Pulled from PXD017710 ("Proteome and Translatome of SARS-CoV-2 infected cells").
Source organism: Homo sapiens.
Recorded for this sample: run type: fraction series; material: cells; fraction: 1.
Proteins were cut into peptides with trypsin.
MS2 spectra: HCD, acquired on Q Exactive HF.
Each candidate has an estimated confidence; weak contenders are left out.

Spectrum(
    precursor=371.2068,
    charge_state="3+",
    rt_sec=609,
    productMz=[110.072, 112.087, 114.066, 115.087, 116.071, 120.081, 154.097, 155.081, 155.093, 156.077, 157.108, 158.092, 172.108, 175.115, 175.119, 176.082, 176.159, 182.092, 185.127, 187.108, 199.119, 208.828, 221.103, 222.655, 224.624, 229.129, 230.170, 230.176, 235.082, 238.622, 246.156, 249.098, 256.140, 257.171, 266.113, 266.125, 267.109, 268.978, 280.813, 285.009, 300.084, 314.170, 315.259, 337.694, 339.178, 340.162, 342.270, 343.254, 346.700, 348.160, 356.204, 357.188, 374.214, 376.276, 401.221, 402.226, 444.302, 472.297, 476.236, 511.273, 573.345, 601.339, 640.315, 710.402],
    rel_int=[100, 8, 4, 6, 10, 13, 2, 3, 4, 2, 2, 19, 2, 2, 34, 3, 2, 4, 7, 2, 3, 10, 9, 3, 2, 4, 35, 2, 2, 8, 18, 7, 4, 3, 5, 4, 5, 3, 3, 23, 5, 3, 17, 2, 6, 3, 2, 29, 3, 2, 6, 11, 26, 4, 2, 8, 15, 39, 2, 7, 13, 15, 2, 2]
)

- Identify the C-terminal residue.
  Arginine, R.

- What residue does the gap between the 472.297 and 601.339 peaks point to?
  Gap of 129.042 observed, consistent with residue mass 129.043 for glutamate (E).

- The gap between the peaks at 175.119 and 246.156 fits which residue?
  The gap comes to 71.037. The residue that fits is alanine (A), residue mass 71.037.

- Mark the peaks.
  110.072	Imm-H
112.087	Imm-R-17
157.108	y1-18
158.092	y1-17
175.119	y1
229.129	y2-17
230.170	cleaved tag
246.156	y2
249.098	internal EH-18
256.140	y4^2
266.125	internal HQ
267.109	internal EH
315.259	a1
343.254	b1
356.204	y3-18
357.188	y3-17
374.214	y3
444.302	a2
472.297	b2
511.273	y4
573.345	a3
601.339	b3
640.315	y5

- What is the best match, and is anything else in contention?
    [TMT6plex]-LEEHQAR [confident]

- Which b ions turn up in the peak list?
  b1, b2 and b3.